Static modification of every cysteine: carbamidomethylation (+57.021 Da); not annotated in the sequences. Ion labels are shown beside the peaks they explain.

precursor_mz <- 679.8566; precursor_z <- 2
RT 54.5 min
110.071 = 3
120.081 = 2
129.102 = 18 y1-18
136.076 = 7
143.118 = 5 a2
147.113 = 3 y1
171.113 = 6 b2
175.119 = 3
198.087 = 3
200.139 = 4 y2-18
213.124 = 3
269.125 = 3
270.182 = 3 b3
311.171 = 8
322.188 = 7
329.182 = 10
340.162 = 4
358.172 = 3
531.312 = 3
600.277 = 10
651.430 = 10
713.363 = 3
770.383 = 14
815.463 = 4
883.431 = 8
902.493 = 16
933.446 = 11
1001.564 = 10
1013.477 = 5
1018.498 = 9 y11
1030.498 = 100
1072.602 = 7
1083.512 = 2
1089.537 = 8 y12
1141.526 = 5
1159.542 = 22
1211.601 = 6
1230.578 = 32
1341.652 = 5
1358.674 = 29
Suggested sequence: GIVAGGGCALVDAAK
Probability: 0.75
Competing matches: another sequence or form (prob. 0.25)
Measured neutral mass: 1357.699 Da

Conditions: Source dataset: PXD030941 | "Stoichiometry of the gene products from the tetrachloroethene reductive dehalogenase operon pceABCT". Proteins were digested with trypsin. What were the spectra measured on? Orbitrap Exploris 480.